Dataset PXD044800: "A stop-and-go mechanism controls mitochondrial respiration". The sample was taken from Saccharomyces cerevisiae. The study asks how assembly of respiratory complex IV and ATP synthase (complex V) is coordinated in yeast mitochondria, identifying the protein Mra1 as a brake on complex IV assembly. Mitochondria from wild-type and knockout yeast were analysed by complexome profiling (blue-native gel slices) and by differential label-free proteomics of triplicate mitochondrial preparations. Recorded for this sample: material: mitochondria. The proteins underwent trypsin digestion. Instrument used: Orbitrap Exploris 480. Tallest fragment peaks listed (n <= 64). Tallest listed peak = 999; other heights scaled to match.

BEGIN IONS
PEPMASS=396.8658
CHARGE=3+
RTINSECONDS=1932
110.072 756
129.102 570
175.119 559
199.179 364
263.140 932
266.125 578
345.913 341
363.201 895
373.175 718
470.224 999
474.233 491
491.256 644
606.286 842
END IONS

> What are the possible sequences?
- KDEPLDQSTR - 99%

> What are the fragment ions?
mz,ion
175.119,y1
363.201,y3
373.175,b3
470.224,b4
474.233,y4-NH3
491.256,y4
606.286,y5

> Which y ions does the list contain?
y1, y3, y4 and y5.

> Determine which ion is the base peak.
m/z: 470.224 | Ion: b4 | Description: the first 4 residues (KDEP), charge 1+

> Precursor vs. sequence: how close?
Since the calculated m/z is 396.8667, the error works out to -2.2 ppm.

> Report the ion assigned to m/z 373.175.
The m/z 373.175 peak is b3, meaning the first 3 residues (KDE), charge 1+.